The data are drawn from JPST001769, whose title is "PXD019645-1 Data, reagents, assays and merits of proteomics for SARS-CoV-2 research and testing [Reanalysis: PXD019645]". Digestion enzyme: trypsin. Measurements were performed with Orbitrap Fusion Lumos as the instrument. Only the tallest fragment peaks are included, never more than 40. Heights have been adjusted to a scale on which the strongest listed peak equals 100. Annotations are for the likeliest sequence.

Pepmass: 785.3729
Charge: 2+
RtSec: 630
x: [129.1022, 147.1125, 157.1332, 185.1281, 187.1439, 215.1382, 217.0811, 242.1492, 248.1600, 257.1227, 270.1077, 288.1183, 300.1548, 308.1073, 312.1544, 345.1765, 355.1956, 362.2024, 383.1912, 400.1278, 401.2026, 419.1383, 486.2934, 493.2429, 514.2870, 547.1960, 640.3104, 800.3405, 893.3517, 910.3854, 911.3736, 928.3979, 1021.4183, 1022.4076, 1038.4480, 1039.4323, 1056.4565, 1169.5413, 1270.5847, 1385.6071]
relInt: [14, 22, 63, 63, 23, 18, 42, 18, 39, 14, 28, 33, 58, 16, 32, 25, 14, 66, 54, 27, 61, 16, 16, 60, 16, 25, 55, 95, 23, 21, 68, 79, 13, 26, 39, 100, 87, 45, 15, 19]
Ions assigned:
* 129.1022 = y1-H2O
* 147.1125 = y1
* 157.1332 = a2
* 185.1281 = b2
* 187.1439 = int(TL-CO)
* 215.1382 = int(TL)
* 217.0811 = int(DT)
* 242.1492 = int(LQ)
* 248.1600 = y2
* 257.1227 = int(QQ)
* 270.1077 = int(ADT-H2O)
* 288.1183 = int(ADT)
* 300.1548 = b3
* 308.1073 = int(C[Carbamidomethyl]F)
* 345.1765 = y3-NH3
* 362.2024 = y3
* 383.1912 = b4-H2O
* 401.2026 = b4
* 486.2934 = a5
* 493.2429 = y4
* 514.2870 = b5
* 640.3104 = y5
* 800.3405 = y6
* 910.3854 = y7-H2O
* 911.3736 = y7-NH3
* 928.3979 = y7
* 1038.4480 = y8-H2O
* 1039.4323 = y8-NH3
* 1056.4565 = y8
* 1169.5413 = y9
* 1270.5847 = y10
* 1385.6071 = y11
Match: LADTLQQC[Carbamidomethyl]FMNTK
Confidence: very strong
Theoretical neutral mass: 1568.7327 Da
Precursor mass error: -0.9 ppm
Bonds covered: 11 of 12
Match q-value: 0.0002
Measured neutral mass: 1568.731 Da
Order taken from the database: L1-A2